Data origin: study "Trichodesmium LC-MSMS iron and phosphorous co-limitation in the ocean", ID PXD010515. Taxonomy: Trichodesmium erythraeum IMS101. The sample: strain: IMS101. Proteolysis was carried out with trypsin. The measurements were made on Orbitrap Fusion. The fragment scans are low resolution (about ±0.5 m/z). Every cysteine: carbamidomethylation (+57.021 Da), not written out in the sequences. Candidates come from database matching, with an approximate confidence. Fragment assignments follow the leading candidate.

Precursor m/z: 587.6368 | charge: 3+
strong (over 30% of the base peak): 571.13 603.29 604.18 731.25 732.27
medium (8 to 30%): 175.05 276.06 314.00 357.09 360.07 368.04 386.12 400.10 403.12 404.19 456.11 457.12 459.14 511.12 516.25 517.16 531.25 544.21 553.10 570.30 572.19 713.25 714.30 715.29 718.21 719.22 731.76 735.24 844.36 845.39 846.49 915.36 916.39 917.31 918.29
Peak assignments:
  175.05 y1
  403.12 y3
  516.25 y4
  603.29 y5
  731.25 y6
  844.36 y7
  915.36 y8
  314.00 b3
  571.13 b5
  718.21 b6
  459.14 b8++
  386.12 y3-NH3
  713.25 y6-H2O
  714.30 y6-NH3
  553.10 b5-H2O
  572.19 b5 M+1
  719.22 b6 M+1
Candidate: PTDWAFQALQSLVER
Chance of being right: 99%
Mods: none
Elemental formula: C80H121N21O24
Monoisotopic mass: 1759.8893 Da
Error: -0.4 ppm
Matched intensity: 58%
Measured neutral mass: 1759.889 Da
Stretches of unproven order: P1-D3, W4-A5, V13-E14